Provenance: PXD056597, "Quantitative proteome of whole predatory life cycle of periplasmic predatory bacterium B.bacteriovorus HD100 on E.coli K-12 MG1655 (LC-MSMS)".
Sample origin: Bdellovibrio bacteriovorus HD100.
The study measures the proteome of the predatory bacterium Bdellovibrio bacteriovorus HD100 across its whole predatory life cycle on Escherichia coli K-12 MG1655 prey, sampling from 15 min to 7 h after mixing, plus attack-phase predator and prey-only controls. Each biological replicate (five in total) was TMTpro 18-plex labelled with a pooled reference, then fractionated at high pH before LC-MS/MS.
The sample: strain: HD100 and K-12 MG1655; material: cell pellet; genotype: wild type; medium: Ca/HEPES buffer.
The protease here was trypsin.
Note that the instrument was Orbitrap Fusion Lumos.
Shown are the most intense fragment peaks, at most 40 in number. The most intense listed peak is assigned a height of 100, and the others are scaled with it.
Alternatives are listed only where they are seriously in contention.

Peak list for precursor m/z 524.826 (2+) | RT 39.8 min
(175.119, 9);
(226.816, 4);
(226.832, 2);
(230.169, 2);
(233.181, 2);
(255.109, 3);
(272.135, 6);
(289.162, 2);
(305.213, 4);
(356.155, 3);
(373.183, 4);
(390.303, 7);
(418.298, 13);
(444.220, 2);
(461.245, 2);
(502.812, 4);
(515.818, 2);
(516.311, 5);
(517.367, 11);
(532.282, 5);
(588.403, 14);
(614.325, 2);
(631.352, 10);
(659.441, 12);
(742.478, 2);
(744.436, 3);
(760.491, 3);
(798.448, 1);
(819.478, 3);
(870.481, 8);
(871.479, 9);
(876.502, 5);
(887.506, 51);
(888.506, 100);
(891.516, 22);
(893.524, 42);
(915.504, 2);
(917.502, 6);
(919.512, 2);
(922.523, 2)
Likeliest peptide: (+304.21)-IVAATNR
Match confidence: 0.99
Modifications: a TMTpro tag on the N-terminus; Explained intensity: 29%; Cleavages seen: 6 of 6; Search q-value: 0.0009; Protein: Nitrogen fixation specific regulatory protein NifA (nifA, Q6MRD2); Residues: 354-360; Order taken from the database: none
Peak annotations: 588.403: b3, 418.298: b1, 659.441: b4, 517.367: b2, 631.352: y6, 175.119: y1, 390.303: a1, 272.135: y2-NH3, 532.282: y5, 516.311: p-NH3++, 305.213: whole tag, 373.183: y3-NH3, 760.491: b5, 515.818: p-H2O++, 742.478: b5-H2O, 289.162: y2, 444.220: y4-NH3, 614.325: y6-NH3, 461.245: y4